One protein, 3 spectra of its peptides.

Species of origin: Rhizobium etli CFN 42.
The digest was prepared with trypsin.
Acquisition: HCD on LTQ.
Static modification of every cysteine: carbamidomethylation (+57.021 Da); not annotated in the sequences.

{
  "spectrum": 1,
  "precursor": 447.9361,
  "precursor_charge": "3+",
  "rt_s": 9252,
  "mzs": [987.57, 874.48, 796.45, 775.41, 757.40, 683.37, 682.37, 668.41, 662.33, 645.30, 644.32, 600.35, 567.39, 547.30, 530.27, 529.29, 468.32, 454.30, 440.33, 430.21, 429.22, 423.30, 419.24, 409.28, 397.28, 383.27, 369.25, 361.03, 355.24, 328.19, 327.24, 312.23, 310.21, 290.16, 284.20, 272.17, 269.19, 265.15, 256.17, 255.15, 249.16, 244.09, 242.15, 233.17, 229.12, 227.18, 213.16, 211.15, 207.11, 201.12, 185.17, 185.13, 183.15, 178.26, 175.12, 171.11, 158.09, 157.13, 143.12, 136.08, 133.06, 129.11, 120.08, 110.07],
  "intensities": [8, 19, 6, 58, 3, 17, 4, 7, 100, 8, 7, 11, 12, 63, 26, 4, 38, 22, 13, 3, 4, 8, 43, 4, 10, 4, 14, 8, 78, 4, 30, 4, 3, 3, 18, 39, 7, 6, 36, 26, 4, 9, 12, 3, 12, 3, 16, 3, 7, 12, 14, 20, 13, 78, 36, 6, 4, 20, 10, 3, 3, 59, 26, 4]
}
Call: LAAVIVLDQFPR - near certain
Interpreted peaks:
120.08 imm(F)
143.12 int. AV-CO
157.13 a2
158.09 y1-NH3
171.11 int. AV
175.12 y1
185.13 b2
185.17 int. VI-CO
201.12 int. LD-CO
213.16 int. VI
229.12 int. LD
242.15 int. AAV
244.09 int. DQ
255.15 y2-NH3
256.17 b3
272.17 y2
284.20 int. AVI
312.23 int. VIV
327.24 a4
328.19 int. VLD
355.24 b4
383.27 int. AVIV
419.24 y3
440.33 a5
468.32 b5
529.29 y4-H2O
530.27 y4-NH3
547.30 y4
567.39 b6
644.32 y5-H2O
645.30 y5-NH3
662.33 y5
757.40 y6-H2O
775.41 y6
874.48 y7
987.57 y8

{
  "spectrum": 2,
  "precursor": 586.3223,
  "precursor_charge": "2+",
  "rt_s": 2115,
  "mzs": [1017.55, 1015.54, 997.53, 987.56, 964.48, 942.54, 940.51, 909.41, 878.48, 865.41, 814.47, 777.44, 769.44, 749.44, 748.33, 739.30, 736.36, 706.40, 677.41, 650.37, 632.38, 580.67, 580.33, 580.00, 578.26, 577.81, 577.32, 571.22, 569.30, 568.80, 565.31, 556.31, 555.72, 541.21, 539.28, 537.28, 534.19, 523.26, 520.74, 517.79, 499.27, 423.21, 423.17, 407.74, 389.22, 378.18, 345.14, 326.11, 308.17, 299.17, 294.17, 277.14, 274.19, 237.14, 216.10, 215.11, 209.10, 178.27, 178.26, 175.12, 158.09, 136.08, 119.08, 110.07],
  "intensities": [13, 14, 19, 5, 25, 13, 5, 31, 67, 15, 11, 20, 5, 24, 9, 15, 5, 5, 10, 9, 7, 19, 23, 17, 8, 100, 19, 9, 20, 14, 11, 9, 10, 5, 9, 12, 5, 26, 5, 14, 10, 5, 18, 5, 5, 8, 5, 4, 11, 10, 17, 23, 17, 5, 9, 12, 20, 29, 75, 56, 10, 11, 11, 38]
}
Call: HREVIAAYGR - near certain
Interpreted peaks:
110.07 imm(H)
136.08 imm(Y)
158.09 y1-NH3
175.12 y1
215.11 y2-NH3
277.14 b2-NH3
294.17 b2
378.18 y3-NH3
389.22 b7++
423.21 b3
499.27 b9++
517.79 y9++
537.28 y5
577.32 p-H2O++
577.81 p-NH3++
650.37 y6
706.40 b6
749.44 y7
777.44 b7
878.48 y8
940.51 b8
997.53 b9
1017.55 y9-NH3

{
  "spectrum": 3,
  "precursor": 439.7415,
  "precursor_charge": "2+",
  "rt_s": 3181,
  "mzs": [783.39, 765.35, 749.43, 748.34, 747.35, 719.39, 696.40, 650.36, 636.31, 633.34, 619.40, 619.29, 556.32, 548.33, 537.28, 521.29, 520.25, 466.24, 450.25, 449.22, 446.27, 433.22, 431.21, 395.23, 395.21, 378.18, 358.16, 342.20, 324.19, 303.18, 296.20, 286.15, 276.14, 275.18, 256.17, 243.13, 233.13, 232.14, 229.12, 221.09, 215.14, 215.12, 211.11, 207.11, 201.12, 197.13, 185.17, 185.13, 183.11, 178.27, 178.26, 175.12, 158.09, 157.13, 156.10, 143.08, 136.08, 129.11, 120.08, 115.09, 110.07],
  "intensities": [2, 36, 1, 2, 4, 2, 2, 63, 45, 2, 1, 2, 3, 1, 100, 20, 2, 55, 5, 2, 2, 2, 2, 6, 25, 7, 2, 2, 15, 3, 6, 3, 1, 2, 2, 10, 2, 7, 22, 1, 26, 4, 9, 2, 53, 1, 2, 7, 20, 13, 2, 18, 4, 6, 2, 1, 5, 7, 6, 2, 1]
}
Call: EVIAAYGR - near certain
Interpreted peaks:
115.09 int. AA-CO
136.08 imm(Y)
143.08 int. AA
157.13 int. IA-CO
158.09 y1-NH3
175.12 y1
185.13 int. IA
201.12 a2
211.11 b2-H2O
215.12 y2-NH3
221.09 int. YG
229.12 b2
232.14 y2
256.17 int. IAA
324.19 b3-H2O
342.20 b3
378.18 y3-NH3
395.21 y3
395.23 b4-H2O
449.22 y4-NH3
466.24 y4
520.25 y5-NH3
537.28 y5
633.34 y6-NH3
650.36 y6
749.43 y7
Further peaks fit a co-eluting peptide: IEDAFQR, 2+, precursor 439.72. Ions: b2 243.13, y2 303.18, b3 358.16, y3 450.25, y4 521.29, y5 636.31, y6 765.35

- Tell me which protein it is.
  Hypothetical conserved protein (RHE_CH02538, Q2K773).

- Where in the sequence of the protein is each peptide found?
  LAAVIVLDQFPR (61-72), HREVIAAYGR (147-156), EVIAAYGR (149-156).

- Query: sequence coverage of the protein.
  In residues: 22 of 183, or 12%.